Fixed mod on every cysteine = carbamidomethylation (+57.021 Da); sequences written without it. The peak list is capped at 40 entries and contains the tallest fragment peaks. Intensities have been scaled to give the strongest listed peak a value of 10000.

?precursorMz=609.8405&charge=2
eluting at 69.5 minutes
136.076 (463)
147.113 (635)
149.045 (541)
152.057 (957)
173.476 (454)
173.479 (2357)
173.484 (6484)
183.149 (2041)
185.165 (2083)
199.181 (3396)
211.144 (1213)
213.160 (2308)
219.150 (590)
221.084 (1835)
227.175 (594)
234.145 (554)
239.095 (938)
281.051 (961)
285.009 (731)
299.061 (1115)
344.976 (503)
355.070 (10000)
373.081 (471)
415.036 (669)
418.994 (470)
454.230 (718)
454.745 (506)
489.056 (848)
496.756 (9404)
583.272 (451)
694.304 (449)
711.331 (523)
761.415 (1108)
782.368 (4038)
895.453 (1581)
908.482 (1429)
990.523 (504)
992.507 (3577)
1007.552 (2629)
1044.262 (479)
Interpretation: ILPLAQEYGSK - secure
Mods: none; Elemental formula: C56H91N13O17; Mass error: +0.7 ppm; Explained intensity: 37%; Bond coverage: 8 of 10; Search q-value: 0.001; Protein: 1-deoxy-D-xylulose-5-phosphate reductoisomerase (CHLRE_12g546050v5, A0A2K3D6J2); Taxon: Chlamydomonas reinhardtii; Observed mass: 1217.666 Da; Peptide ends: one end was not made by the enzyme
Annotation: 136.076: imm Y; 147.113: y1; 199.181: a2; 227.175: b2; 234.145: y2; 454.230: y4; 496.756: y9^2; 583.272: y5; 694.304: y6-NH3; 711.331: y6; 782.368: y7; 895.453: y8; 992.507: y9

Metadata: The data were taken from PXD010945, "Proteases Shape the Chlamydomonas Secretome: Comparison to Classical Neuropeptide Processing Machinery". The sample was taken from Chlamydomonas reinhardtii. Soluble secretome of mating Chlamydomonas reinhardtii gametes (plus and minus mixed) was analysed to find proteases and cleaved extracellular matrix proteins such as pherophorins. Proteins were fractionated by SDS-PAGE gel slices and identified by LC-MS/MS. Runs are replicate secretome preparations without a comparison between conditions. Soluble mating secretome separated by SDS-PAGE, gel slices in-gel digested with trypsin; nanoUPLC C18 reversed-phase, 3-35% acetonitrile gradient, Orbitrap Fusion DDA; Mascot search. Sample conditions: material: soluble secretome of mating gametes; extract: SDS-PAGE gel slice, tryptic digest. Cleavage enzyme: trypsin. The instrument was Orbitrap Fusion, and the fragmentation method was HCD.